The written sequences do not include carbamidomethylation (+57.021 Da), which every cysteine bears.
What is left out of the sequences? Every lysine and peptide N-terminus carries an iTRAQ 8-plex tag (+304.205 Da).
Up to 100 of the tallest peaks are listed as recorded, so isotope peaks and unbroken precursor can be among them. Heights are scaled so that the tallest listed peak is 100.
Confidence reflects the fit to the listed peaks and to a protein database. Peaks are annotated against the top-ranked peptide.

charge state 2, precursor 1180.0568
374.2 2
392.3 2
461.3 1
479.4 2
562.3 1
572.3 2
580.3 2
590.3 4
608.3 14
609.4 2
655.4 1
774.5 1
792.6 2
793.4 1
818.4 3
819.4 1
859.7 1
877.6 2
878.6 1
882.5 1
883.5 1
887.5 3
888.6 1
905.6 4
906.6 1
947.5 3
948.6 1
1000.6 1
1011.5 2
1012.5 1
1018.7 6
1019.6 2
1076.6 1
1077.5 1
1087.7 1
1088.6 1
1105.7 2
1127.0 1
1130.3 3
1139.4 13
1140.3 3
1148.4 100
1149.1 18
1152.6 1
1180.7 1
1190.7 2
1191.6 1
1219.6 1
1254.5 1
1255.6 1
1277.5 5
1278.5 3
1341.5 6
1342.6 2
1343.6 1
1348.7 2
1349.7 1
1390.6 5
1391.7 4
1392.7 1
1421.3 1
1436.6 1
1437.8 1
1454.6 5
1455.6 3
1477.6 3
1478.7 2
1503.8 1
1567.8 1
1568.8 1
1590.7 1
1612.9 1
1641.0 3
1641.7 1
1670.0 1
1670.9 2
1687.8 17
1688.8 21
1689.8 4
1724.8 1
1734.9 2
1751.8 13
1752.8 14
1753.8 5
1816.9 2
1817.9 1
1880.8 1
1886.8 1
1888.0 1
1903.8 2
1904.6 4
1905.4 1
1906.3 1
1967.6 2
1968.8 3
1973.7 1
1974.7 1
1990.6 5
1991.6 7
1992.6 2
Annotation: 1011.5 = y7+, 1341.5 = y10+, 1454.6 = y11+, 1751.8 = y14+, 392.3 = b1+, 608.3 = b3+, 905.6 = b6+, 1018.7 = b7+, 1348.7 = b10+, 1477.6 = b11+, 1641.0 = b12+, 590.3 = b3-H2O+, 887.5 = b6-H2O+, 580.3 = a3+, 877.6 = a6+, 609.4 = b3+ isotope, 888.6 = b6-H2O+ isotope, 906.6 = b6+ isotope, 1012.5 = y7+ isotope, 1019.6 = b7+ isotope, 1342.6 = y10+ isotope, 1349.7 = b10+ isotope, 1455.6 = y11+ isotope, 1478.7 = b11+ isotope, 1752.8 = y14+ isotope
Rank 1: SSEPSILSNEEYM(ox)YAYR [99%]
Mods: oxidation on M13 | Formula: C96[13C]7H155N24[15N]O36S | Bonds covered: 7 of 16 | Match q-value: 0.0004 | Precursor neutral mass: 2358.099 Da

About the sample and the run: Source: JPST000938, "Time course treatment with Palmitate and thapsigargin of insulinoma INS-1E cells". The origin of the sample is Rattus rattus. Proteins digested, iTRAQ 8-plex labelled, pooled, fractionated by liquid chromatography (fractions each run separately), analysed by LC-MS/MS on LTQ Orbitrap Velos. The sample: material: INS-1E insulinoma cells; strain: INS-1E. Digestion protease: trypsin. The instrument was LTQ Orbitrap Velos, and the fragmentation method was CID. The fragment scans are low resolution (about ±0.5 m/z).